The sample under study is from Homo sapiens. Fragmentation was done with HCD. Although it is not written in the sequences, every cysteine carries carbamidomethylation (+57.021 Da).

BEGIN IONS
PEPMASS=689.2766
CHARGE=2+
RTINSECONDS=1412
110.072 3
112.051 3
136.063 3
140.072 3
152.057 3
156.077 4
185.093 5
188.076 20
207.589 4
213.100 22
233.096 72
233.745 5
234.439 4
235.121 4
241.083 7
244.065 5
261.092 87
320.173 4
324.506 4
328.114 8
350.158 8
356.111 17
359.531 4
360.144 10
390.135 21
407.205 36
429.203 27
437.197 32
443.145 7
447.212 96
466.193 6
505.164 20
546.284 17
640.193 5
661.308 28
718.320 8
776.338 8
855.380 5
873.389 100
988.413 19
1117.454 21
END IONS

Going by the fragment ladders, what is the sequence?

Given a precursor m/z of 689.2766 and a charge of 2+, the neutral mass equals 1376.539 Da.

y ladder from the C-terminus, baseline water + proton = 19.018:
y1 156.077: +137.059 = H
y2 213.100: +57.023 = G
y3 350.158: +137.058 = H
y4 447.212: +97.054 = P
y5 546.284: +99.072 = V
y6 661.308: +115.024 = D
y7 776.338: +115.030 = D
y8 873.389: +97.051 = P
y9 988.413: +115.024 = D
y10 1117.454: +129.041 = E
Gap from the last y ion to MH+: 260.09 = perhaps E + M (order unknown)

b series read N-terminus first; origin at a proton (1.007):
b2 261.092: +260.085 = perhaps E + M (order unknown)
b3 390.135: +129.043 = E
b4 505.164: +115.029 = D

Combined: [260.085 Da]EDPDDVPHGH. These steps give only the mass of each gap.

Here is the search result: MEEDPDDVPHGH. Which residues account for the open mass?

The gap of 260.085 is ME, calculated 260.083.
Peptide mass: 1376.530 Da (calculated).

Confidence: confident
Peak annotations: y1 (156.08); y2 (213.10); y3 (350.16); y4 (447.21); y5 (546.28); y6 (661.31); y7 (776.34); y8 (873.39); y8++ (437.20); y9 (988.41); y10 (1117.45); b2 (261.09); b3 (390.14); b4 (505.16); y4-H2O (429.20); y8-H2O (855.38); a2 (233.10); PH internal (235.12); DPD internal (328.11); DPDD internal (443.15); immonium H (110.07)